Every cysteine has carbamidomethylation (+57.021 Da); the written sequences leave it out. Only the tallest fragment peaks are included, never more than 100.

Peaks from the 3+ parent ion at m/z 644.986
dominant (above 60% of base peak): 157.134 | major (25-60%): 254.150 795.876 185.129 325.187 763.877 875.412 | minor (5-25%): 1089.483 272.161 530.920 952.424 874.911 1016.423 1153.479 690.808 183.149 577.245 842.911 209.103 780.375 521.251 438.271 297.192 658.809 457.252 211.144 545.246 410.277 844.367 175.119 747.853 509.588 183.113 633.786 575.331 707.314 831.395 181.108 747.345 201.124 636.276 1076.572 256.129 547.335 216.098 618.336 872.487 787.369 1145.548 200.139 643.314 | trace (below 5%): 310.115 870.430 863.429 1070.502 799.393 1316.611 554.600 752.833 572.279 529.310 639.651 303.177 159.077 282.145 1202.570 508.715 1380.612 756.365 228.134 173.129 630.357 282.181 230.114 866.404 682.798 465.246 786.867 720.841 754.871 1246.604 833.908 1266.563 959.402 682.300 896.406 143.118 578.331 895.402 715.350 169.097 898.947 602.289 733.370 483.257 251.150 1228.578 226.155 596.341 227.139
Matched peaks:
mz,ion
175.119,y1 +R
303.177,y3 +GA
521.251,y5 +AM[Oxidation]
636.276,y6 +D
707.314,y7 +A
844.367,y8 +H
959.402,y9 +D
1016.423,y10 +G
508.715,y10²⁺
1153.479,y11 +H
577.245,y11²⁺
1266.563,y12 +I
633.786,y12²⁺
1380.612,y13 +N
690.808,y13²⁺
747.345,y14²⁺ +I
795.876,y15²⁺ +P
831.395,y16²⁺ +A
554.600,y16³⁺
874.911,y17²⁺ +S
185.129,b2 +AL
272.161,b3 +S
457.252,y5-CH4SO
572.279,y6-CH4SO
643.314,y7-CH4SO
780.375,y8-CH4SO
895.402,y9-CH4SO
952.424,y10-CH4SO
1089.483,y11-CH4SO
545.246,y11-CH4SO²⁺
1202.570,y12-CH4SO
1316.611,y13-CH4SO
658.809,y13-CH4SO²⁺
682.300,y13-NH3²⁺
715.350,y14-CH4SO²⁺
763.877,y15-CH4SO²⁺
786.867,y15-H2O²⁺
787.369,y15-NH3²⁺
799.393,y16-CH4SO²⁺
842.911,y17-CH4SO²⁺
866.404,y17-NH3²⁺
254.150,b3-H2O
325.187,b4-H2O
733.370,b15-H2O²⁺
157.134,a2
159.077,internal-SA
169.097,internal-AP
173.129,internal-LS-CO
181.108,internal-HA-CO
183.113,internal-LS-H2O
183.149,internal-PI-CO
200.139,internal-IN-CO
201.124,internal-LS
209.103,internal-HA
211.144,internal-PI
228.134,internal-IN
251.150,internal-IH
256.129,internal-SAP
282.181,internal-API
310.115,internal-HGD
438.271,internal-PINI
575.331,internal-PINIH
682.798,y13-NH3²⁺ M+1
747.853,y14²⁺ M+1
875.412,y17²⁺ M+1
896.406,y9-CH4SO M+1
Putative peptide: ALSAPINIHGDHADAM[Oxidation]GAR
How sure: 0.99
Alternatives: none close
PTMs: oxidation on M16; Molecular formula: C80H129N27O27S; Calculated monoisotopic mass: 1931.9272 Da; Backbone bonds with an ion: 15 of 18; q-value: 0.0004; Protein: Pyruvate synthase subunit PorA (Pyruvate oxidoreductasealpha chain) (POR) (Pyruvic-ferredoxin oxidoreductase subunit alpha) (COPRO5265_1197, B5Y9Q8); Residues: 108-126; Organism: Coprothermobacter proteolyticus; Residues the ladder does not order: A1-L2, A15-M16, G17-A18

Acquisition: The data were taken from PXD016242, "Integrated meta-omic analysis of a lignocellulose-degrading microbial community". The proteins had been digested by trypsin. Fragmentation was carried out by HCD, with Q Exactive as the instrument.